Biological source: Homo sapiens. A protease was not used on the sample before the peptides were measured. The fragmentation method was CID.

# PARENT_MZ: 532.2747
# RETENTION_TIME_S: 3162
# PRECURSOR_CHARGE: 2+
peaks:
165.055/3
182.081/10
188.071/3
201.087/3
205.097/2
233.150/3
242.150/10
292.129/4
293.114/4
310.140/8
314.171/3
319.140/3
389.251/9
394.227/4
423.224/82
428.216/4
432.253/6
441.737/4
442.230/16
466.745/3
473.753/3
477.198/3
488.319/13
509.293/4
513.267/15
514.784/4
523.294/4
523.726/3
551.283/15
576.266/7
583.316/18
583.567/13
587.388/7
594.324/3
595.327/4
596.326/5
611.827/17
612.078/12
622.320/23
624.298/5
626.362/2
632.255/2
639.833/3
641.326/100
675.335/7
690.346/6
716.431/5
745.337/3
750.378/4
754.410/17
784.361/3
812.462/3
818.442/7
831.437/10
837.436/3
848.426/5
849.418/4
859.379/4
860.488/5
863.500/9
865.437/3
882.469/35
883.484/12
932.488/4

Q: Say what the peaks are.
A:
182.081 y1
201.087 b2
242.150 internal-LQ
292.129 y2-H2O
293.114 y2-NH3
310.140 y2
314.171 b3
423.224 y3
442.230 b4
513.267 b5
551.283 y4
622.320 y5
624.298 b6-NH3
641.326 b6
750.378 y6
754.410 b7
865.437 b8-NH3
882.469 b8

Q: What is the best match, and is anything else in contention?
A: AELQAQIQY - firm
Another precursor seems to contribute: AEFEVVRTI (2+, m/z 532.29): y2 233.150, y3 389.251, b4 477.198, y4 488.319, b5 576.266, y5 587.388, b6 675.335, y6 716.431, b7 831.437, y7 863.500, b8 932.488